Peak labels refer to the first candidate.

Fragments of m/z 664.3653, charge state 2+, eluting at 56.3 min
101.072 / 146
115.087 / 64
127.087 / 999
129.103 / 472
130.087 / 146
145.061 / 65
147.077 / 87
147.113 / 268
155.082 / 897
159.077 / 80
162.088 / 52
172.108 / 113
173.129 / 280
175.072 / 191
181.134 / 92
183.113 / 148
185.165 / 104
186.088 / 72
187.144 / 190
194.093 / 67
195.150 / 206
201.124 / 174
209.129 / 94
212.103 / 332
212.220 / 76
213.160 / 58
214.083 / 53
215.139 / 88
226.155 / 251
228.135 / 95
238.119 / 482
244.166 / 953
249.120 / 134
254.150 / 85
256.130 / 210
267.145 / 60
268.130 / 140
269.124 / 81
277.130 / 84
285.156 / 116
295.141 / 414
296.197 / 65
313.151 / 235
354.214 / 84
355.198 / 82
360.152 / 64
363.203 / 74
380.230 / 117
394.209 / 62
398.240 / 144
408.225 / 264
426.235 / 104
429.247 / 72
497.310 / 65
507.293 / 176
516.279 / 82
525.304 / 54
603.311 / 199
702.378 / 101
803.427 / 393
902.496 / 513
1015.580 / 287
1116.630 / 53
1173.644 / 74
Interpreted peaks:
  147.113 y1
  244.166 y2
  429.247 y4
  516.279 y5
  603.311 y6
  702.378 y7
  803.427 y8
  902.496 y9
  1015.580 y10
  1116.630 y11
  1173.644 y12
  155.082 b2
  212.103 b3
  313.151 b4
  426.235 b5
  525.304 b6
  129.103 y1-H2O
  130.087 y1-NH3
  226.155 y2-H2O
  354.214 y3-H2O
  355.198 y3-NH3
  194.093 b3-H2O
  295.141 b4-H2O
  408.225 b5-H2O
  507.293 b6-H2O
  127.087 a2
  285.156 a4
  398.240 a5
  497.310 a6
  145.061 int. SG
  147.077 int. SS-CO
  159.077 int. GT
  173.129 int. VT-CO
  175.072 int. SS
  183.113 int. VT-H2O
  185.165 int. LV-CO
  186.088 int. GQ
  187.144 int. TL-CO
  201.124 int. VT
  213.160 int. LV
  215.139 int. TL
  238.119 int. PGT-H2O
  256.130 int. PGT
  360.152 int. SSGQ
  101.072 Imm-Q
Matches:
1. GPGTLVTVSSGQPK | very strong, 99%
Modified residues: none
Molecular formula: C57H98N16O20
Share of listed intensity explained: 86%
Backbone bonds with an ion: 11 of 13
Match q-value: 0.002
Precursor neutral mass: 1326.716 Da

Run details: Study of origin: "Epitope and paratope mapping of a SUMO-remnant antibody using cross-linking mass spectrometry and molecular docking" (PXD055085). Organism of origin: Oryctolagus sp. 'Rabbit_OD'. Sample details: material: purified SUMO-remnant antibody; dose: 1 µg antibody; extract: trypsin digest. The enzyme used for digestion was trypsin. Which fragmentation method? HCD.